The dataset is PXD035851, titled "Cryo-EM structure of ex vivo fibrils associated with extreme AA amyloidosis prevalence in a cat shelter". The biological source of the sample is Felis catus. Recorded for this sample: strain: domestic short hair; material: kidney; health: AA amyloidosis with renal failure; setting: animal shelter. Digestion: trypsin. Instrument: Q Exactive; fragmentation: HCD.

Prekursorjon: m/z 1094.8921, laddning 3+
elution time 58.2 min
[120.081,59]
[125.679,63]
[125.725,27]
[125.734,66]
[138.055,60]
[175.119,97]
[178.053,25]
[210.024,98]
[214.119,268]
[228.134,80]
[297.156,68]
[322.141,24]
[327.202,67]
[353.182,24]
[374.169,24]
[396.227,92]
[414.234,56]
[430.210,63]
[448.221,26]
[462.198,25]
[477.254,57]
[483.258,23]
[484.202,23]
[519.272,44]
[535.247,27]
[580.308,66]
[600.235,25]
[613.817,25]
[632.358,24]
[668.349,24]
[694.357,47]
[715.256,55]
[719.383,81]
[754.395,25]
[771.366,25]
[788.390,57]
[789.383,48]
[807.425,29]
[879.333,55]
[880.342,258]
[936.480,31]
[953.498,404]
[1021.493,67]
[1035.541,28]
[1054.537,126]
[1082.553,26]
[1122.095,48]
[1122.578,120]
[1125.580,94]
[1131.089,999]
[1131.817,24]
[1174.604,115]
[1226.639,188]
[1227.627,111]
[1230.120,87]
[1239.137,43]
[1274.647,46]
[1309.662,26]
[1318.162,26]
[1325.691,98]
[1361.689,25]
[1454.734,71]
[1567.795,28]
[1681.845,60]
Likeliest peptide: VNLSFSSAQSPPASNINLEVTATPHSLC[Carbamidomethyl]ALR with an M+1 precursor
Assignment confidence: 0.80
Also possible: VNLSFSSAQ[Deamidated]SPPASNINLEVTATPHSLC[Carbamidomethyl]ALR (0.10)
Protein: Pregnancy zone protein-like (PZP, A0ABI7YCX2) | Taxon: Felis catus | Precursor neutral mass: 3281.654 Da (M+1 peak)
Interpreted peaks for the first candidate: Imm-F = 120.081 | y1 = 175.119 | b2 = 214.119 | NL internal = 228.134 | SFS internal = 322.141 | b3 = 327.202 | SPPA internal = 353.182 | SSAQ internal = 374.169 | b4-H2O = 396.227 | b4 = 414.234 | y8++ = 477.254 | PASNI internal = 483.258 | y4 = 519.272 | PPASNI internal = 580.308 | y11++ = 613.817 | y5 = 632.358 | y6 = 719.383 | b8-H2O = 788.390 | b8-NH3 = 789.383 | y8-NH3 = 936.480 | y8 = 953.498 | b10 = 1021.493 | y9 = 1054.537 | y20++ = 1082.553 | y21-H2O++ = 1122.095 | y21-NH3++ = 1122.578 | y10 = 1125.580 | y21++ = 1131.089 | y22++ = 1174.604 | y11 = 1226.639 | y23-NH3++ = 1230.120 | y12 = 1325.691 | y13 = 1454.734 | y14 = 1567.795 | y15 = 1681.845